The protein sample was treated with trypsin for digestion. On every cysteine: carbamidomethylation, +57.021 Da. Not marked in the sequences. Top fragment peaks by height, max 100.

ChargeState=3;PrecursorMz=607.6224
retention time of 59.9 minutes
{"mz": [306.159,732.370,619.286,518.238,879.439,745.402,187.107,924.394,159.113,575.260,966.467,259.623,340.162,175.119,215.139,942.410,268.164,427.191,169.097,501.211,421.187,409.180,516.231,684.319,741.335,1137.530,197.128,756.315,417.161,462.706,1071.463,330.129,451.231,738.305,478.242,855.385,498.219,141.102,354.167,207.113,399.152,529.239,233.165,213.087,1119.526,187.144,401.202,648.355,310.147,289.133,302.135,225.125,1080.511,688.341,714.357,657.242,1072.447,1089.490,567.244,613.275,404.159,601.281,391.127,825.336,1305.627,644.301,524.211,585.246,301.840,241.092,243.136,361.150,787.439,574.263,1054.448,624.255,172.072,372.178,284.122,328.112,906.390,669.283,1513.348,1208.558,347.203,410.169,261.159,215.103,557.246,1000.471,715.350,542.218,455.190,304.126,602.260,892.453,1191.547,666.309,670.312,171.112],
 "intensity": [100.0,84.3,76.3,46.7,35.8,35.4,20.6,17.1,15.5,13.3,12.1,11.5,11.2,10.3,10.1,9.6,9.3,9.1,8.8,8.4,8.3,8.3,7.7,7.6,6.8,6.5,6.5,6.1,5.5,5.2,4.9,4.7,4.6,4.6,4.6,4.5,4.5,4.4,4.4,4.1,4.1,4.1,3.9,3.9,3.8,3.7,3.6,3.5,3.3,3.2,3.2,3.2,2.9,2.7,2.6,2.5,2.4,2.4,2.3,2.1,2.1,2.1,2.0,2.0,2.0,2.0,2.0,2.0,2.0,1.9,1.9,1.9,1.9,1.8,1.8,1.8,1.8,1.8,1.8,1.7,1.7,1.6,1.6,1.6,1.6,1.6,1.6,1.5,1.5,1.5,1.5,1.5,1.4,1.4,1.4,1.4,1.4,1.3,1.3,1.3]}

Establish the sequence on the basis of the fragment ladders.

The uncharged mass of the precursor at m/z 607.6224 (3+) is 1819.845 Da.

Take water plus a proton (19.018) as the start and read the y series from the C-terminus:
y1 175.119: +156.101 = R
y2 306.159: +131.040 = M
y3 421.187: +115.028 = D
y4 518.238: +97.051 = P
y5 619.286: +101.048 = T
y6 732.370: +113.084 = L/I
y7 879.439: +147.069 = F
y8 966.467: +87.028 = S
y9 1080.511: +114.044 = N
y10 1137.530: +57.019 = G
y11 1208.558: +71.028 = A
y12 1305.627: +97.069 = P
Gap between the last y ion and the whole peptide (MH+): 515.23 = a gap of unknown composition

The b series goes from the N-terminus, and its starting value is a proton (1.007):
b2 187.107: +186.100 = a gap, perhaps S + V
b4 401.202: +214.095 = a gap, perhaps D + V
b5 516.231: +115.029 = D
b6 613.275: +97.044 = P
b7 684.319: +71.044 = A
b8 741.335: +57.016 = G
b9 855.385: +114.050 = N
b10 942.410: +87.025 = S
b11 1089.490: +147.080 = F

Together the steps give [186.100 Da][214.095 Da]DPAGNSFLTPDMR, with each open stretch written as its mass. L stands for leucine or isoleucine, which have the same mass.

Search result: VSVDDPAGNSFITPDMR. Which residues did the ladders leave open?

VS weighs 186.100, for the gap of 186.100.
VD weighs 214.095, for the gap of 214.095.
Calculated mass 1819.841 Da; observed 1819.845 Da.

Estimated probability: 99%
Explained peaks: y(2) = 306.159 | y(6) = 732.370 | y(5) = 619.286 | y(4) = 518.238 | y(7) = 879.439 | b(2) = 187.107 | b(10)-H2O = 924.394 | a(2) = 159.113 | y(8) = 966.467 | y(4)++ = 259.623 | internal PAGN = 340.162 | y(1) = 175.119 | internal IT = 215.139 | b(10) = 942.410 | b(3)-H2O = 268.164 | internal PAGNS = 427.191 | b(2)-H2O = 169.097 | y(4)-NH3 = 501.211 | y(3) = 421.187 | b(5) = 516.231 | b(7) = 684.319 | b(8) = 741.335 | y(10) = 1137.530 | internal IT-H2O = 197.128 | internal SVDD = 417.161 | b(11)-H2O = 1071.463 | internal VDD = 330.129 | b(9) = 855.385 | b(5)-H2O = 498.219 | internal DDPA = 399.152 | internal FI-CO = 233.165 | internal DP = 213.087 | y(10)-H2O = 1119.526 | internal IT-CO = 187.144 | b(4) = 401.202 | y(5)++ = 310.147 | y(2)-NH3 = 289.133 | internal SVD = 302.135 | y(9) = 1080.511 | y(6)-H2O = 714.357 | b(11)-NH3 = 1072.447 | b(11) = 1089.490 | b(6) = 613.275 | y(3)-NH3 = 404.159 | y(5)-H2O = 601.281 | y(12) = 1305.627 | y(12)-H2O++ = 644.301 | internal PAGNSF = 574.263 | internal GN = 172.072 | internal DPA = 284.122 | internal DDP = 328.112 | y(11) = 1208.558 | internal FI = 261.159 | internal VD = 215.103 | y(6)-NH3 = 715.350 | y(5)-NH3 = 602.260 | y(11)-NH3 = 1191.547 | b(7)-H2O = 666.309